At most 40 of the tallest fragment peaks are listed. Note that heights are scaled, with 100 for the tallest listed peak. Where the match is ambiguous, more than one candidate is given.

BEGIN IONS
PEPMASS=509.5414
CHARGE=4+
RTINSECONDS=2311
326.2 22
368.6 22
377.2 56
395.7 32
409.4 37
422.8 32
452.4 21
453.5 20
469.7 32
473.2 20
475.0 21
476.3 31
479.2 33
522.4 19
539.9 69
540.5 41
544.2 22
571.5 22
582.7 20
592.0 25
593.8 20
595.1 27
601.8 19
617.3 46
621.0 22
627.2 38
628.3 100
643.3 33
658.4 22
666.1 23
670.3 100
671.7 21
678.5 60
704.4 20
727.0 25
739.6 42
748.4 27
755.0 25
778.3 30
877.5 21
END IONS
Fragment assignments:
mz,ion
377.2,y3
540.5,y4
571.5,y10 2+
621.0,y11 2+
670.3,y12 2+
727.0,y13 2+
748.4,b14 2+
877.5,b8-NH3
666.1,b13-H2O 2+
First choice: [+57.0215]-QGKVIIVVKDGPGFYTTR (confidence 0.25); or QGK[+57.0215]VIIVVKDGPGFYTTR (confidence 0.05)

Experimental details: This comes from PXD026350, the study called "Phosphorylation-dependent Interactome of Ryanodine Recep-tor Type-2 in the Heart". Sampled organism(s): Mus musculus. The study maps proteins that bind the cardiac ryanodine receptor RyR2 in mouse ventricles and asks how phosphorylation at serine 2814 changes these interactions. Wild-type ventricular lysates were pulled down with anti-RyR2 antibody, IgG isotype control or beads only. Parallel anti-RyR2 pull-downs were done from wild-type, S2814A (non-phosphorylatable) and S2814D (phosphomimetic) knock-in mice. Conditions of this sample: material: heart ventricle lysate. Proteins were digested with trypsin. Instrument: LTQ Orbitrap Discovery (fragmentation by CID). The fragment scans are low resolution (about ±0.5 m/z).